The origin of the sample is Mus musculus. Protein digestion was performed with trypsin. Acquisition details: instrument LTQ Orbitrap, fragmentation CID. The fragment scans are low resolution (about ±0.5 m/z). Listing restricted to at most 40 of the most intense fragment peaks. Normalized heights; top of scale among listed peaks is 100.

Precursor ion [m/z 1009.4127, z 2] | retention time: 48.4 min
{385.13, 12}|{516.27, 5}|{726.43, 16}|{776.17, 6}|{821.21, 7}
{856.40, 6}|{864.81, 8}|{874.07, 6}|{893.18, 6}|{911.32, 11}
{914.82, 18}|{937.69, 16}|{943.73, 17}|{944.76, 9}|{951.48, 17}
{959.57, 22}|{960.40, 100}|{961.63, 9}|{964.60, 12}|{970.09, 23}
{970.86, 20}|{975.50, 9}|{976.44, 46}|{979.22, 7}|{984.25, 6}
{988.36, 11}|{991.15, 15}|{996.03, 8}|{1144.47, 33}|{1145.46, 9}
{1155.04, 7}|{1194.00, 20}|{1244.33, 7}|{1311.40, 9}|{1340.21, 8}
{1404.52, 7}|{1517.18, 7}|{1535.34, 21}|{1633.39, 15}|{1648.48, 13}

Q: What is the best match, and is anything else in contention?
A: SSDSGLC[+57.0215]S[+79.9663]PPGS[+79.9663]PLMLPR (0.90) or SSDS[+79.9663]GLC[+57.0215]SPPGS[+79.9663]PLMLPR (0.05)
The fragments leave the site open.

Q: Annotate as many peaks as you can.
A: 960.40 = precursor-98^2, 1144.47 = y10, 1535.34 = b15-98, 726.43 = y6, 1633.39 = b15, 1648.48 = b16-98, 385.13 = y3, 1145.46 = y10 isotope, 1311.40 = y11, 864.81 = y15^2, 1404.52 = b14-98, 821.21 = y14^2, 776.17 = b8-98, 874.07 = b8, 893.18 = y7, 516.27 = y4

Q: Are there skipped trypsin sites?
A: None.

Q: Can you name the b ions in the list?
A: b8 and b15.

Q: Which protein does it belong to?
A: Mitogen-activated protein kinase kinase kinase 21 (Map3k21, Q8VDG6), residues 520 to 537.

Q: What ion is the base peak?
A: At m/z 960.40 the ion is precursor-98^2, which denotes the whole peptide after loss of phosphoric acid.